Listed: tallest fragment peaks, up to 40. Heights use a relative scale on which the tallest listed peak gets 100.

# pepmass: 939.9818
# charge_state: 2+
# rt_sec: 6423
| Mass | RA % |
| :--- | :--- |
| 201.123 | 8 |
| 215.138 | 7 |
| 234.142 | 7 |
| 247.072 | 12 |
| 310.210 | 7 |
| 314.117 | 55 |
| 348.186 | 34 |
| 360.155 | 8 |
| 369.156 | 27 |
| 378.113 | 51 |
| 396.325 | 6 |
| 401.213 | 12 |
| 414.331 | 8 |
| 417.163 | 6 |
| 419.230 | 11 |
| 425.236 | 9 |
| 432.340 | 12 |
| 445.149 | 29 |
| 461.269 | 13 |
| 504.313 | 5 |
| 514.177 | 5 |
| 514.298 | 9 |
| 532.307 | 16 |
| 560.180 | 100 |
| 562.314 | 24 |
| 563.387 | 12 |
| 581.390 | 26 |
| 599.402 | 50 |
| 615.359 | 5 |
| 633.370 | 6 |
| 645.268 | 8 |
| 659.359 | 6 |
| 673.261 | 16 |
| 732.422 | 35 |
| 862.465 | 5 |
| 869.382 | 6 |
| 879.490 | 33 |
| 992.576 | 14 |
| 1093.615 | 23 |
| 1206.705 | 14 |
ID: [-17.0265]-QAMMDIITLFGLTINSK 0.99
Monoisotopic mass: 1877.9631 Da | Explained intensity: 69% | Cleavages seen: 12 of 16 | Protein match: Carnitine O-palmitoyltransferase 1, liver isoform (Cpt1a, P32198) | Residues whose order the peaks leave open: Q1-M3, G11-L12, S16-K17
Peak labels: 234.14 [y2] | 348.19 [y3] | 461.27 [y4] | 562.31 [y5] | 732.42 [y7] | 879.49 [y8] | 992.58 [y9] | 1093.62 [y10] | 1206.71 [y11] | 314.12 [b3] | 445.15 [b4] | 560.18 [b5] | 673.26 [b6] | 862.47 [y8-NH3] | 869.38 [b8-H2O] | 417.16 [a4] | 645.27 [a6] | 215.14 [internal IT] | 247.07 [internal MD] | 360.16 [internal MDI] | 378.11 [internal MMD] | 419.23 [internal TLFG]

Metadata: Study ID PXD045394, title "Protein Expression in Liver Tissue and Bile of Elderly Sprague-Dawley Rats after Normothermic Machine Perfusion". This sample is of Rattus norvegicus origin. Liver tissue homogenized and lyophilized; bile after 6 h perfusion; FASP digestion and desalting; nanoHPLC (UltiMate 3000) coupled to ESI-QTOF Impact II; ProteinScape label-free quantification, emPAI for bile. Experimental condition: strain: Sprague-Dawley; material: liver tissue. Digest: trypsin. MS used: impact II.